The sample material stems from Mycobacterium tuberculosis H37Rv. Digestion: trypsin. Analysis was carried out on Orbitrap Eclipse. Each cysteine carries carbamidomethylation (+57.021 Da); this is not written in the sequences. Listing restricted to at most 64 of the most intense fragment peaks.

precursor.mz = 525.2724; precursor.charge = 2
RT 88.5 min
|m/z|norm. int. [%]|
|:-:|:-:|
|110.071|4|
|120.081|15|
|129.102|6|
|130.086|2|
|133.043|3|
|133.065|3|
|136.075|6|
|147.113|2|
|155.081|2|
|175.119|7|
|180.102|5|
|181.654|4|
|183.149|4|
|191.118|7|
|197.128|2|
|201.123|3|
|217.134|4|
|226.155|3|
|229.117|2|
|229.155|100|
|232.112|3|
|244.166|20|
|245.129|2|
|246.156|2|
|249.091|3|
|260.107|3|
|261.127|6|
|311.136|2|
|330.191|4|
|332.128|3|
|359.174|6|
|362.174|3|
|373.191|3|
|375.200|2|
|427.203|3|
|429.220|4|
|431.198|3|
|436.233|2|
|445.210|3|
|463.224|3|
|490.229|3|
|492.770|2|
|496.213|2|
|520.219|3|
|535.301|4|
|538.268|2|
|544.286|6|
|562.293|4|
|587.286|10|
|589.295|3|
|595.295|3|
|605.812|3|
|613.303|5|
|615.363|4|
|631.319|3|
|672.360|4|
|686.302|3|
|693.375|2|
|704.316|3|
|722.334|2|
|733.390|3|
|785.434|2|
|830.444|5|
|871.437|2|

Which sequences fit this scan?
IM[Oxidation]TTVCVPI
Confidence: 99%

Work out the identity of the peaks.
immonium C(cam) 133.043
b2-CH4SO 197.128
y2 229.155
b2 261.127
internal VCV 359.174
b3 362.174
b4-H2O 445.210
b4 463.224
b5-H2O 544.286
b5 562.293
b6-H2O 704.316
b6 722.334

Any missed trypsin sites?
There are none.

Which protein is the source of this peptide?
Proline-rich antigen homolog (pra, P9WIM7), residues 232 to 240.

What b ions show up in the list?
b2, b3, b4, b5 and b6.

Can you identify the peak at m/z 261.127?
The peak at m/z 261.127 is the ion b2, which here means the first 2 residues (IM), charge 1+.